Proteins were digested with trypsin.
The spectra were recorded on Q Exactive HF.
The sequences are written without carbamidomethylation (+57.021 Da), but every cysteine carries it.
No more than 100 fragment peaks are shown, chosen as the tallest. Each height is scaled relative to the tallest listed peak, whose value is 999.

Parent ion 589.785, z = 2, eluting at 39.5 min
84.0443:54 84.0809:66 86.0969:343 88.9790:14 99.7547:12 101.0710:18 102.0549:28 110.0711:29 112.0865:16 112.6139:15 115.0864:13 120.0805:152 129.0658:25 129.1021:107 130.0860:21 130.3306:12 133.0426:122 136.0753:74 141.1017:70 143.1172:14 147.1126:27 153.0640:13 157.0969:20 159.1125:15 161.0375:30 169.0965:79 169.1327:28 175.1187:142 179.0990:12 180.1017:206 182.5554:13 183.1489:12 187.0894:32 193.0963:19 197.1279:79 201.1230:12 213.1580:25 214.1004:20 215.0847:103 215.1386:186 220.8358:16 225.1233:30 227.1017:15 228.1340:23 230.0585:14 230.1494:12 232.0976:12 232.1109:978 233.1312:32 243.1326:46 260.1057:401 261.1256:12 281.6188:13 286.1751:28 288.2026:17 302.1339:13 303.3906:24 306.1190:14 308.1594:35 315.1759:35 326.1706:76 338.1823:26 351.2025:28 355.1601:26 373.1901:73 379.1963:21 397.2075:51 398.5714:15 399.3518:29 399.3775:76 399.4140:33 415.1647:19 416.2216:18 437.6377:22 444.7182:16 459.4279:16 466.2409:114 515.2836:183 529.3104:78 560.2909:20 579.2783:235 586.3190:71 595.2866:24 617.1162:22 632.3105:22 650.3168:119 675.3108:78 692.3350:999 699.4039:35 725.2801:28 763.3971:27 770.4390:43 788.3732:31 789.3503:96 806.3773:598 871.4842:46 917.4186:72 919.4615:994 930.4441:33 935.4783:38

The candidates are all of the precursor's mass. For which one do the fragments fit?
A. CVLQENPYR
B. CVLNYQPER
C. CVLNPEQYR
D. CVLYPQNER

C.

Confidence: high, 99%
Labelled peaks:
m/z 692.3350: y5+
m/z 919.4615: y7+
m/z 232.1109: a2+
m/z 806.3773: y6+
m/z 260.1057: b2+
m/z 86.0969: imm L/I
m/z 175.1187: y1+
m/z 133.0426: a1+
m/z 466.2409: y3+
m/z 789.3503: y6-NH3+
m/z 675.3108: y5-NH3+
m/z 136.0753: imm Y
m/z 373.1901: b3+
m/z 84.0443: imm E-H2O
m/z 788.3732: y6-H2O+
m/z 102.0549: imm E
m/z 338.1823: y2+
m/z 355.1601: int(PEQ)
m/z 213.1580: int(VL)
m/z 595.2866: y4+
m/z 228.1340: int(LN)
m/z 101.0710: imm Q
m/z 112.0865: imm R-NH3
m/z 227.1017: int(PE)